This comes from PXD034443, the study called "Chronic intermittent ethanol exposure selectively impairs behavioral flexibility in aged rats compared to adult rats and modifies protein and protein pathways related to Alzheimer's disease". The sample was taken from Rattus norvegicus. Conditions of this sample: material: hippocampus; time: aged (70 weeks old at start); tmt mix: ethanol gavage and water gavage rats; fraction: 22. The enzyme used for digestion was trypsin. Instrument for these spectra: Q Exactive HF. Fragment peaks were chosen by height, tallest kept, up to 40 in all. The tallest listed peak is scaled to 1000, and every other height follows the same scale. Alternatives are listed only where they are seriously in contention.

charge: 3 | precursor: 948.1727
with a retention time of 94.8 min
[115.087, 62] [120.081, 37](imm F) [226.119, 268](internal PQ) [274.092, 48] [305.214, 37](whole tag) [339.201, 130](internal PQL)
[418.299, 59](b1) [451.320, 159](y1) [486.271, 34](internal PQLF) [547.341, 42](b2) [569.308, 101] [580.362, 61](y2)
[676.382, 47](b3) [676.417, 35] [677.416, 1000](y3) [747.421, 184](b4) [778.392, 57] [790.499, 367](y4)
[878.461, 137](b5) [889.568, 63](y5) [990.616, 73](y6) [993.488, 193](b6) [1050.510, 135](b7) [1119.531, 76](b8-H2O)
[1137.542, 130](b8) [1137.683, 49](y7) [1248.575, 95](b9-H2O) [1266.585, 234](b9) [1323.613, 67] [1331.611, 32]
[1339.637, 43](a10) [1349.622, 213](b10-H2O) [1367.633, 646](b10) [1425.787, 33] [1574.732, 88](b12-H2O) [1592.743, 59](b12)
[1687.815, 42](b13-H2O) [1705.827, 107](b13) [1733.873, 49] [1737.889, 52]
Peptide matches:
#1 [TMTpro]-IEEAMDGSETPQLFTVLPEK[TMTpro]	high
PTMs: a TMTpro tag on the N-terminus and a TMTpro tag on K20 | Formula: C114[13C]14H206N24[15N]4O41S | Monoisotopic mass: 2841.4967 Da | Precursor neutral mass: 2841.496 Da